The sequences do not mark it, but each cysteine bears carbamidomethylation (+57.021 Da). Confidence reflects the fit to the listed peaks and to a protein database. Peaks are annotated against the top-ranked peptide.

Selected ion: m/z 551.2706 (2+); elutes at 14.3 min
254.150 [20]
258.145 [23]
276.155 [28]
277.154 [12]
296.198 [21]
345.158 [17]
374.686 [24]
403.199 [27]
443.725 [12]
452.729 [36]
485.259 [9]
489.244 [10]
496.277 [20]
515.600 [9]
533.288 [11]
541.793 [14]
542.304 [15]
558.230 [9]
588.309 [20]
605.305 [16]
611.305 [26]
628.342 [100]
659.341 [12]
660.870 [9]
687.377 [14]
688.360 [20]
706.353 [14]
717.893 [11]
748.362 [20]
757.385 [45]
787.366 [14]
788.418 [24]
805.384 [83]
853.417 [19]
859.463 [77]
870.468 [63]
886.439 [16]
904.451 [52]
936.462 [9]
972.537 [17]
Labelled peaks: 628.342 is y5, 757.385 is y6 +E, 870.468 is y7 +L, 345.158 is b3 +ACL, 611.305 is y5-NH3
ID: ACLEPEQVR
Probability correct: 90%
Runners-up: n/a
Modified residues: only the fixed ones | Formula: C45H76N14O16S | Calculated mass: 1100.5284 Da | Error: -1.6 ppm | Intensity explained: 25% | Cleavages seen: 3 of 8 | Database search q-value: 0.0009 | Protein: Hydrolase, alpha/beta fold family (MXAN_5745, Q1D0E1) | Location: 212-220 | Organism: Myxococcus xanthus | Observed mass: 1100.527 Da | Order not fixed by the main ion series: A1-C2, P5-R9

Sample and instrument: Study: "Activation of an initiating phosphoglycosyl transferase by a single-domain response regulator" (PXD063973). The sample analysed here came from Myxococcus xanthus DK 1622. The peptides result from digestion with trypsin. For these measurements the instrument was Orbitrap Exploris 480 and fragmentation was done by HCD.